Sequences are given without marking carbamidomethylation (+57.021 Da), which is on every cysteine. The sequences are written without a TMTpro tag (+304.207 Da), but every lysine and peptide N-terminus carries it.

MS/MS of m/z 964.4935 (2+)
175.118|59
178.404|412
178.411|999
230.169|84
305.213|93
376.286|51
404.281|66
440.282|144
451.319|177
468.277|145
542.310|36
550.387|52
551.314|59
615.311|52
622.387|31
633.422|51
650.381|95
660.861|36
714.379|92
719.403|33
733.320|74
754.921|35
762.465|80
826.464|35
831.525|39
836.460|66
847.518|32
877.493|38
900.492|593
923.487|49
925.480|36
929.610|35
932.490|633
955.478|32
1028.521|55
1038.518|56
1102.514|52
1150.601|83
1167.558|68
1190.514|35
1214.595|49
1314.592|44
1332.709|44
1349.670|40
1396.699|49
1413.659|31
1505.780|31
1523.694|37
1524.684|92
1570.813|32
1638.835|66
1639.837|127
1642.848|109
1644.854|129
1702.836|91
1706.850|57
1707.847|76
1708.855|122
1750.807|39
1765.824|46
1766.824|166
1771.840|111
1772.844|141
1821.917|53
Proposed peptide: YM[+15.9949]VWSDEM[+15.9949]VK
Match confidence: probable, 90%
Formula: C74[13C]14H136N14[15N]4O25S2; Theoretical neutral mass: 1926.9717 Da; Precursor error: +0.4 ppm; Share of listed intensity explained: 36%; Source protein: GDP-fucose protein O-fucosyltransferase 1 (POFUT1, Q9H488); Position in protein: 211-220; Species: Homo sapiens; Residues whose order the peaks leave open: S5-D6, E7-M8
Interpreted peaks:
175.118|59 [?]
178.404|412 [?]
178.411|999 [?]
230.169|84 [?]
305.213|93 [tag ion]
376.286|51 [?]
404.281|66 [?]
440.282|144 [a1]
451.319|177 [y1]
468.277|145 [b1]
542.310|36 [?]
550.387|52 [y2]
551.314|59 [b2-CH4SO]
615.311|52 [b2]
622.387|31 [?]
633.422|51 [y3-CH4SO]
650.381|95 [b3-CH4SO]
660.861|36 [?]
714.379|92 [b3]
719.403|33 [?]
733.320|74 [?]
754.921|35 [?]
762.465|80 [y4-CH4SO]
826.464|35 [y4]
831.525|39 [?]
836.460|66 [b4-CH4SO]
847.518|32 [?]
877.493|38 [y5-CH4SO]
900.492|593 [?]
923.487|49 [y5-H2O]
925.480|36 [?]
929.610|35 [?]
932.490|633 [parent-CH4SO 2+]
955.478|32 [parent-H2O 2+]
1028.521|55 [y6]
1038.518|56 [b6-CH4SO]
1102.514|52 [b6]
1150.601|83 [y7-CH4SO]
1167.558|68 [b7-CH4SO]
1190.514|35 [?]
1214.595|49 [y7]
1314.592|44 [b8-CH4SO]
1332.709|44 [?]
1349.670|40 [?]
1396.699|49 [y9-CH4SO]
1413.659|31 [b9-CH4SO]
1505.780|31 [?]
1523.694|37 [?]
1524.684|92 [?]
1570.813|32 [?]
1638.835|66 [?]
1639.837|127 [?]
1642.848|109 [?]
1644.854|129 [?]
1702.836|91 [?]
1706.850|57 [?]
1707.847|76 [?]
1708.855|122 [?]
1750.807|39 [?]
1765.824|46 [?]
1766.824|166 [?]
1771.840|111 [?]
1772.844|141 [?]
1821.917|53 [?]

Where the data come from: This one is from Homo sapiens. Sample conditions: strain: HCT116; material: cell lysate; extract: soluble fraction after 48-58 °C heat gradient; multiplexed treatments: water control, O-acetyl-ADP-ribose, ADP-ribose, nicotinamide, NAD, AMP (1 mM each). The digesting enzyme was trypsin. Spectra from Orbitrap Fusion Lumos, fragmentation method HCD.